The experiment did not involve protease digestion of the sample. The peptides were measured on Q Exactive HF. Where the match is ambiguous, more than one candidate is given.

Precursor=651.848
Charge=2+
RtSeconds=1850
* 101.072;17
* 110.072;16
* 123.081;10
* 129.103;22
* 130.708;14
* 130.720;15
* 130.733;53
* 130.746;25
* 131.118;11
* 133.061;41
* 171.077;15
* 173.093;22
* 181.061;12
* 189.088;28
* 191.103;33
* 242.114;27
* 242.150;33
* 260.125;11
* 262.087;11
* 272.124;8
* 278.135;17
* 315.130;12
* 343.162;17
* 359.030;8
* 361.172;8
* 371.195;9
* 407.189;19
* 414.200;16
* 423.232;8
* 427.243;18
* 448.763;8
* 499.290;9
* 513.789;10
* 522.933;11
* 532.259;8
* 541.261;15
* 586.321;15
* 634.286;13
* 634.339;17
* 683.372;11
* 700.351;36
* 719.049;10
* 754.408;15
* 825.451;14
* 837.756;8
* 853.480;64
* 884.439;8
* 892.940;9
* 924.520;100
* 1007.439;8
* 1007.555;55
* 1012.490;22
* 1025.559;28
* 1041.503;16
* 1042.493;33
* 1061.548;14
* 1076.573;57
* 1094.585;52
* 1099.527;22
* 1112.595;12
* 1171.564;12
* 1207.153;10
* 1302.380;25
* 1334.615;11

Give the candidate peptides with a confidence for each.
* LQEKSPAVATSTA: 0.99

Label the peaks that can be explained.
101.072	imm. Q
173.093	y2-H2O
191.103	y2
242.150	b2
260.125	y3-H2O
278.135	y3
361.172	y4-H2O
371.195	b3
427.243	b8++
499.290	b4
586.321	b5
683.372	b6
754.408	b7
853.480	b8
924.520	b9
1007.555	b10-H2O
1025.559	b10
1061.548	y11
1094.585	b11-H2O
1112.595	b11

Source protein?
Ubiquitin-associated protein 2-like (UBAP2L, Q14157), residues 435 to 447.